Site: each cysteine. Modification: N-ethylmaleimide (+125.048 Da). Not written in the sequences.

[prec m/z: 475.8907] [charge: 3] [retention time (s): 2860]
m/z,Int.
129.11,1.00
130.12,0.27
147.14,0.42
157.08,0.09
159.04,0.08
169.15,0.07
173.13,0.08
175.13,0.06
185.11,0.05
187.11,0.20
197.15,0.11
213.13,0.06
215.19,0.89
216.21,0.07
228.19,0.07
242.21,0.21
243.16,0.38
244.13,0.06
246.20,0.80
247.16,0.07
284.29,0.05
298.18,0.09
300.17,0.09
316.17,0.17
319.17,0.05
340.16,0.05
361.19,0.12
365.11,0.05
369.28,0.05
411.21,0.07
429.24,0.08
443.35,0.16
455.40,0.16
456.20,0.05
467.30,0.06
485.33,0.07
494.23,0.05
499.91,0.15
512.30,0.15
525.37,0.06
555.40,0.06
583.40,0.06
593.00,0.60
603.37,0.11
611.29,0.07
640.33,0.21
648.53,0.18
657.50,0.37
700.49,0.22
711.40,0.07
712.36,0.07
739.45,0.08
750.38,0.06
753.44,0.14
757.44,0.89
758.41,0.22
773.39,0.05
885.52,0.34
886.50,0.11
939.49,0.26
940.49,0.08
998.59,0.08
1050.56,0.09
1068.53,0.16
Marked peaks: 147.14: y1+, 361.19: y6++, 429.24: b3+, 215.19: b3++, 467.30: b7++, 640.33: b10++, 129.11: y1-H2O+
Matches:
1. (ac)-EEKM(ox)EDIFAQK | 90%
Mods: acetylation on the N-terminus and oxidation on M4
Formula: C61H96N14O23S
Matched intensity: 24%
Neutral mass: 1424.650 Da

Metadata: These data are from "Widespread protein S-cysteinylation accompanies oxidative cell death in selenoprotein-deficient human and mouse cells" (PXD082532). Organisms in this study: Homo sapiens and Mus musculus. enzyme=trypsin. Recorded with HCD fragmentation (instrument: Orbitrap Fusion Lumos). Fragments were measured at unit resolution, so match them within 0.5 m/z.